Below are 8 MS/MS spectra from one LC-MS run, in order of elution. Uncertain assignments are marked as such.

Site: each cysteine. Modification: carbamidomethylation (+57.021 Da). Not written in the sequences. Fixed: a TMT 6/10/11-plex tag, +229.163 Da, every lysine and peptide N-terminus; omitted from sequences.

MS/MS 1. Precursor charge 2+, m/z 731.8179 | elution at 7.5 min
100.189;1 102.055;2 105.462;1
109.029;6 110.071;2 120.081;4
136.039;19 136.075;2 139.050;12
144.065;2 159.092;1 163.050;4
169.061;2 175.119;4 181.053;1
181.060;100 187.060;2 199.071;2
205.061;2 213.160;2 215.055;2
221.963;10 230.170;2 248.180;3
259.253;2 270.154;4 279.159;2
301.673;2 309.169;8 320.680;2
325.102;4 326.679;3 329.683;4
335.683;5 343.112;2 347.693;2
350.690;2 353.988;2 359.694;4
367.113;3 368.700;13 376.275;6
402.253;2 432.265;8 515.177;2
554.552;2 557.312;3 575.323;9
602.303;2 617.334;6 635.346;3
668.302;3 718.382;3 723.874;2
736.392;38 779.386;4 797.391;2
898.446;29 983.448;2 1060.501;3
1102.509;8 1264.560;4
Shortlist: none found

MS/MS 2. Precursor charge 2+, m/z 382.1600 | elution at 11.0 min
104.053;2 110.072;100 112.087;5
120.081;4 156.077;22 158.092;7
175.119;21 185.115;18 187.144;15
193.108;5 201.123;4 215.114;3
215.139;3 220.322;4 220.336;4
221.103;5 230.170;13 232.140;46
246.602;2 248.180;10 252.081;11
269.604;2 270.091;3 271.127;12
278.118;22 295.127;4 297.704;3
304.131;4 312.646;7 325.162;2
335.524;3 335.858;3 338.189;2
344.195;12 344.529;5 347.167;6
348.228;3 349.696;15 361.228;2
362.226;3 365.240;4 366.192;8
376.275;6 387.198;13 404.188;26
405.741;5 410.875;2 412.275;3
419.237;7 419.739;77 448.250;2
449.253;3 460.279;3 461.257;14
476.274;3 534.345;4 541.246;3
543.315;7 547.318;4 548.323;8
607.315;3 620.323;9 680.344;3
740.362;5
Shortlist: unidentified

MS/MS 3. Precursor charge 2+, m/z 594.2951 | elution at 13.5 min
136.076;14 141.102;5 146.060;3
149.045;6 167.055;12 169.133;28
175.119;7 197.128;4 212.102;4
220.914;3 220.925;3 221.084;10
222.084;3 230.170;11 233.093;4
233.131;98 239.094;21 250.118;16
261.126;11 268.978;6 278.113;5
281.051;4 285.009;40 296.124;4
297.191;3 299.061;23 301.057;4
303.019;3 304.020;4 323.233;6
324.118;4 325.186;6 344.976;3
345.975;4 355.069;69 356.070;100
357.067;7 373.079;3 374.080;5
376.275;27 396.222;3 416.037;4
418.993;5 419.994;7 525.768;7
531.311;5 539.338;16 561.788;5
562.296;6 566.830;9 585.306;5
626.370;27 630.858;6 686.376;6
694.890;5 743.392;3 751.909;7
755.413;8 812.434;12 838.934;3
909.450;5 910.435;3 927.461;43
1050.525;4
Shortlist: no reliable match

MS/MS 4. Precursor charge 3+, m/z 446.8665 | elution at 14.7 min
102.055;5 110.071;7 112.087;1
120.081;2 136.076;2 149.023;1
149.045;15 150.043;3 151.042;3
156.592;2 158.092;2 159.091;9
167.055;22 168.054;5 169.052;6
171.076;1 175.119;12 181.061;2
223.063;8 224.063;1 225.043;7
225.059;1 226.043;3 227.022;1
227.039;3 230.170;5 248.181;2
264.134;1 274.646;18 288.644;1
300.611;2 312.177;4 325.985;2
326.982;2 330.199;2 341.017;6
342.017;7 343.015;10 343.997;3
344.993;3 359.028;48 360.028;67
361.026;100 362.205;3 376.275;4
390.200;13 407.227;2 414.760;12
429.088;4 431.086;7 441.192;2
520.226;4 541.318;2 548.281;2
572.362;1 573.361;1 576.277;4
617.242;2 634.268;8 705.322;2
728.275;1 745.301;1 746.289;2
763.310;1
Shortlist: unidentified

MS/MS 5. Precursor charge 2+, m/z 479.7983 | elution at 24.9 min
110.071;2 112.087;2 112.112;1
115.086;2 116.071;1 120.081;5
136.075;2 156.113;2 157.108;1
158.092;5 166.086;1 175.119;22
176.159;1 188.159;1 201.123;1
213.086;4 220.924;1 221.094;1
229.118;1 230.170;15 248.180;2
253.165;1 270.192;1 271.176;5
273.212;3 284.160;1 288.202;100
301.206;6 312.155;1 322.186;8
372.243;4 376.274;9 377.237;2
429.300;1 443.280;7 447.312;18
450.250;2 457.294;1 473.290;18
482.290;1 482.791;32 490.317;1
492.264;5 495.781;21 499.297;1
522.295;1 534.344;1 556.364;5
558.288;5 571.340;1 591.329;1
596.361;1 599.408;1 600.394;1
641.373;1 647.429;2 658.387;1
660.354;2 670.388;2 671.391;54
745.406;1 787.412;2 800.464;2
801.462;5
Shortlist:
1) AAALDIR	80%
2) another sequence or form	20%
Fragment annotation: 112.087 (imm(R-NH3)) | 157.108 (y1-H2O) | 158.092 (y1-NH3) | 175.119 (y1) | 201.123 (int(LD-CO)) | 229.118 (int(LD)) | 230.170 (tag ion) | 270.192 (y2-H2O) | 271.176 (y2-NH3) | 273.212 (a1) | 288.202 (y2) | 301.206 (b1) | 372.243 (b2) | 443.280 (b3) | 556.364 (b4) | 658.387 (y6) | 671.391 (b5)

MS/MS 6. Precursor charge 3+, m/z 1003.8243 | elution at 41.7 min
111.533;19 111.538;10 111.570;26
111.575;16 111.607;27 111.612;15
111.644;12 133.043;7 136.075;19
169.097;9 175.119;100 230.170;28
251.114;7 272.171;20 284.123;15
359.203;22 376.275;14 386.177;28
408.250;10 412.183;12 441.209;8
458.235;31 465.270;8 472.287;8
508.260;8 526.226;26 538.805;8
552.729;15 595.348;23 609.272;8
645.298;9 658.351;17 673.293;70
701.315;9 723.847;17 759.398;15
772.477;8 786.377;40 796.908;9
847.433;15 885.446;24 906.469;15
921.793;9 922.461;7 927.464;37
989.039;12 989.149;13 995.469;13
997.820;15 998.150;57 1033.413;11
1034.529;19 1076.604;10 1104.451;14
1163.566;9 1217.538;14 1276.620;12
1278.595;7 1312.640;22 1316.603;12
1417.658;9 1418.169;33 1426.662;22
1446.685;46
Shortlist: no peptide assigned

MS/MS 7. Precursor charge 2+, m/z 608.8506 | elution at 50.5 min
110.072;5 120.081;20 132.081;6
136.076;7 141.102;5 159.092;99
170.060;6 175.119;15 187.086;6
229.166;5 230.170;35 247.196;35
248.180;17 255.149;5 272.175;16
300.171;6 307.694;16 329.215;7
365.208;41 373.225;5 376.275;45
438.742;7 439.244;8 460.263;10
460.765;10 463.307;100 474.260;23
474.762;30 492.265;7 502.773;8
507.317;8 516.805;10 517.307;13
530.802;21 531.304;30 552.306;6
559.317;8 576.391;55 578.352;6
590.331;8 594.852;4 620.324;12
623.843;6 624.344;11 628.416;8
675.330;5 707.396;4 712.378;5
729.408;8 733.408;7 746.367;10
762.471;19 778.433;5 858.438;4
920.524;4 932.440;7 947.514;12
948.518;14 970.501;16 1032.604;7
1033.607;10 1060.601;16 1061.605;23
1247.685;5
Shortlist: no confident match
A peptide near this m/z would explain some peaks: RIDDFALWISK [z=3] - 376.275 (y1) | 463.307 (y2) | 576.391 (y3) | 729.408 (b4) | 762.471 (y4) | 947.514 (b6) | 1060.601 (b7)

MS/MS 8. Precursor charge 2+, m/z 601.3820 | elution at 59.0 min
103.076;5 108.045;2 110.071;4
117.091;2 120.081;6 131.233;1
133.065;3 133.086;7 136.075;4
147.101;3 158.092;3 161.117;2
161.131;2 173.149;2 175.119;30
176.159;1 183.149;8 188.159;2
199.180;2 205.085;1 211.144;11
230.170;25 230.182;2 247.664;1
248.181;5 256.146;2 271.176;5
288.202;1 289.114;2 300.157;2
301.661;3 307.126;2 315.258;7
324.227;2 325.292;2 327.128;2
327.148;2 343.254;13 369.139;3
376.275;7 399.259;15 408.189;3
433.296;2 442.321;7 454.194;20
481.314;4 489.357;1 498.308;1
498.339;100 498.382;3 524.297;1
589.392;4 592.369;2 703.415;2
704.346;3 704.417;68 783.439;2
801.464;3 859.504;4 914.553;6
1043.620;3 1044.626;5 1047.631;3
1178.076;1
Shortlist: no reliable match

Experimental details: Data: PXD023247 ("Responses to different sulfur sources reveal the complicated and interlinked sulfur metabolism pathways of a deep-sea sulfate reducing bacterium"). Sampled organism(s): Oceanidesulfovibrio marinus. Cells lysed by sonication in 8 M urea; reduced, alkylated, trypsin digested; TMT labelled, pooled; high-pH reverse-phase fractionation; nanoLC-MS/MS on Q Exactive Plus, NSI positive mode, data-dependent acquisition. Experimental condition: run type: fraction series; strain: CS1; material: cells. Digest: trypsin. MS/MS on Q Exactive Plus, fragmentation by HCD.